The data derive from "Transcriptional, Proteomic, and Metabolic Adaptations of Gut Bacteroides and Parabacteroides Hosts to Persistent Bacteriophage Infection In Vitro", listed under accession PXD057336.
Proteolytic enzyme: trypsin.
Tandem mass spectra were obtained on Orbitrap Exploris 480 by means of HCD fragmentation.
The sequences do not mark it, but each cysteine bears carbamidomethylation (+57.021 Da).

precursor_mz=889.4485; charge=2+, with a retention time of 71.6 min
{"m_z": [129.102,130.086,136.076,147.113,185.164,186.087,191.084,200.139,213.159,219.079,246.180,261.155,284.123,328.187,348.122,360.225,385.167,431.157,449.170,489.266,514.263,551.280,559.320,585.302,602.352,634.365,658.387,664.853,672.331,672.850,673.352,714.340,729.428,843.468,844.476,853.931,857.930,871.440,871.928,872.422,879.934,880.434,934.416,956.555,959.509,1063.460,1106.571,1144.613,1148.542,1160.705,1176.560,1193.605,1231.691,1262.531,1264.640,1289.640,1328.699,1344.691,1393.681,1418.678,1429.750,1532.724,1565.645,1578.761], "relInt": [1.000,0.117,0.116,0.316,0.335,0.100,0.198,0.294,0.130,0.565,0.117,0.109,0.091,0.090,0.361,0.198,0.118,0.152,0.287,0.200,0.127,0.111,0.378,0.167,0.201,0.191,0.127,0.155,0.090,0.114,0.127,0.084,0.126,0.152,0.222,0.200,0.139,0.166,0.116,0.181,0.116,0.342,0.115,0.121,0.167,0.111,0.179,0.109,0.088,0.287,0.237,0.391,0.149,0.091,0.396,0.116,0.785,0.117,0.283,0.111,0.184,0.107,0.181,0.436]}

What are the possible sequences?
* AKGQEASFDEILENVK	very high

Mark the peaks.
147.113 [y1], 246.180 [y2], 360.225 [y3], 489.266 [y4], 602.352 [y5], 844.476 [y7], 959.509 [y8], 1106.571 [y9], 1193.605 [y10], 1264.640 [y11], 1393.681 [y12], 1578.761 [y14], 853.931 [y15(2+)], 200.139 [b2], 514.263 [b5], 585.302 [b6], 672.331 [b7], 934.416 [b9], 1063.460 [b10], 1176.560 [b11], 1289.640 [b12], 1418.678 [b13], 1532.724 [b14], 129.102 [y1-H2O], 130.086 [y1-NH3]
Another precursor seems to contribute: M(+15.99)AETPSGMLNAVGLQNK [z=2] - 219.079 [b2], 261.155 [y2], 348.122 [b3], 449.170 [b4], 559.320 [y5], 658.387 [y6], 729.428 [y7], 843.468 [y8], 956.555 [y9], 1144.613 [y11], 1328.699 [y13], 1429.750 [y14]